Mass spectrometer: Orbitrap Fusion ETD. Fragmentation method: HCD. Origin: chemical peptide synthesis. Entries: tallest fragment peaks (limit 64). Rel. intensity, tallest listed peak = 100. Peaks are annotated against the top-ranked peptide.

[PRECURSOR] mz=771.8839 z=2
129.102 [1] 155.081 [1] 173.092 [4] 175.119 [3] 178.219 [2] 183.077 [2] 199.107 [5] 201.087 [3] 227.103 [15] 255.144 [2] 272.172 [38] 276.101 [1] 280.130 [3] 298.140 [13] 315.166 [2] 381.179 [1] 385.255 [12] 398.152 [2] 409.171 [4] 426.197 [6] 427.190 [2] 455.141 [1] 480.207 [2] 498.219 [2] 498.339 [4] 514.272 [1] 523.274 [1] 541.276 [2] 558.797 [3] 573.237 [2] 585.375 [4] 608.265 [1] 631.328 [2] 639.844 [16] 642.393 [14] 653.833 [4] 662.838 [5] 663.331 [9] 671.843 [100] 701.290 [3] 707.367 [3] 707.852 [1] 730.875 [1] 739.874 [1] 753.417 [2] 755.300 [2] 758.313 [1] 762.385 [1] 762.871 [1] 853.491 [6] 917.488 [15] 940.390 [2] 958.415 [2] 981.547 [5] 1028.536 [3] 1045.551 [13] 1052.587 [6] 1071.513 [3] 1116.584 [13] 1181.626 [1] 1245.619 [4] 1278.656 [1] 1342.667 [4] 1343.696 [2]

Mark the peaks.
173.092 = a2; 175.119 = y1; 183.077 = b2-H2O; 199.107 = internal PE-CO; 201.087 = b2; 227.103 = internal PE; 255.144 = y2-NH3; 272.172 = y2; 276.101 = internal QM(+15.99); 280.130 = b3-H2O; 298.140 = b3; 385.255 = y3; 409.171 = b4-H2O; 426.197 = internal PEAQ; 480.207 = b5-H2O; 498.219 = b5; 498.339 = y4; 514.272 = y9-H2O++; 523.274 = y9++; 558.797 = y10++; 573.237 = internal PEAQM(+15.99); 585.375 = y5; 608.265 = b6-H2O; 639.844 = y12-CH4SO++; 642.393 = y6; 662.838 = y12-H2O++; 663.331 = y12-NH3++; 671.843 = y12++; 701.290 = internal PEAQM(+15.99)Q; 707.367 = y13++; 739.874 = parent-CH4SO++; 753.417 = y7-NH3; 755.300 = b7-H2O; 762.871 = parent-H2O++; 853.491 = y8-CH4SO; 917.488 = y8; 940.390 = b9-H2O; 981.547 = y9-CH4SO; 1045.551 = y9; 1052.587 = y10-CH4SO; 1116.584 = y10; 1181.626 = y11-CH4SO; 1245.619 = y11; 1342.667 = y12

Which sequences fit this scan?
  EAPEAQM(+15.99)QGSLLPR (prob. 99%)

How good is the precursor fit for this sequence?
m/z calculated: 771.8827. Resulting error: +1.6 ppm.

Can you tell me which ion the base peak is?
That peak, m/z 671.843, is y12++: the last 12 residues (PEAQMQGSLLPR), charge 2+.